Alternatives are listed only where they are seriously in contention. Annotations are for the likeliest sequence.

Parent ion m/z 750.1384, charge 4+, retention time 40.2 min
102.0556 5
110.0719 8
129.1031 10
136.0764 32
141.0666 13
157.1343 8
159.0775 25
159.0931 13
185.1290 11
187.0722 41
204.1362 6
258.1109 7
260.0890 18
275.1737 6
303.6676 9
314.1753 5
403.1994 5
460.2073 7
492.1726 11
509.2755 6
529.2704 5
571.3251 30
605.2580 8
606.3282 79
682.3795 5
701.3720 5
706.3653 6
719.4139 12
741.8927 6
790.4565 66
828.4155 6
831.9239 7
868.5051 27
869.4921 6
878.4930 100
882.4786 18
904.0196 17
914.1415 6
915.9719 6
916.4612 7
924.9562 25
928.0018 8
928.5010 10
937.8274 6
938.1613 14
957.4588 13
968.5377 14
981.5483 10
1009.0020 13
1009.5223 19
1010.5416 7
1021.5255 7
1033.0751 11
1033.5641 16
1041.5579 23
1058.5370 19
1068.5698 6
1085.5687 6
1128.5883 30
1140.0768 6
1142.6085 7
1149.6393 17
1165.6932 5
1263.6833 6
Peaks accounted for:
- 102.0556: imm E
- 110.0719: imm H
- 129.1031: y1-H2O
- 136.0764: imm Y
- 157.1343: AL-CO internal
- 159.0775: a2
- 159.0931: imm W
- 185.1290: AL internal
- 187.0722: b2
- 204.1362: y2
- 258.1109: b3
- 275.1737: y3
- 303.6676: y6^2
- 403.1994: PSFA internal
- 509.2755: y5
- 606.3282: y6
- 719.4139: y7
- 741.8927: y14-NH3^2
- 828.4155: b8
- 882.4786: y8
- 914.1415: y25^3
- 924.9562: b17^2
- 928.0018: y18^2
- 928.5010: y18^2 iso1
- 937.8274: y26^3
- 938.1613: y26^3 iso1
- 957.4588: b9
- 981.5483: y9
- 1009.0020: b19^2
- 1058.5370: b20^2
- 1085.5687: y20^2
- 1140.0768: b21^2
- 1149.6393: y11
- 1263.6833: y12
Best hit: GEADVDKLEWGALNVHNPAVYLPSFAGK, probability 99%
Calculated monoisotopic mass: 2996.5032 Da
Error: +7.1 ppm
Bond coverage: 14 of 27
Source protein: 4Fe-4S dicluster domain-containing protein (C3Y92_00575, A0A4V0YQC4)
Neutral mass: 2996.524 Da
Stretches of unproven order: G1-E2, D4-L8, G11-H16, P18-A19, S24-F25, G27-K28
Probably co-isolated: SGDLSYPVFNFVR (2+, m/z 750.88): b3 260.0890, b5 460.2073, y7 878.4930, y8 1041.5579, y9 1128.5883

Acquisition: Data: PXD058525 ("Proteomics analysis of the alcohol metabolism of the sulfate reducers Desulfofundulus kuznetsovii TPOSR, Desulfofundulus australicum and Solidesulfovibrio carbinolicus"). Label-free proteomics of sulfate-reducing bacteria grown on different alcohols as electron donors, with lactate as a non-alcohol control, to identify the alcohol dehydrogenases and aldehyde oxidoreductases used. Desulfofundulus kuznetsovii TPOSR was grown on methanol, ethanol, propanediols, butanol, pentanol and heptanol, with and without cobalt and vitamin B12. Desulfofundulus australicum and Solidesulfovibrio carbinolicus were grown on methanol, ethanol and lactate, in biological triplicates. The sample: material: cells; genotype: wild type; treatment: electron donor: methanol; dose: 20 mM; medium: sulfate basal medium with cobalt and vitamin B12; time: mid-exponential phase. For digestion, trypsin was used. For these measurements the instrument was Orbitrap Exploris 480 and fragmentation was done by HCD.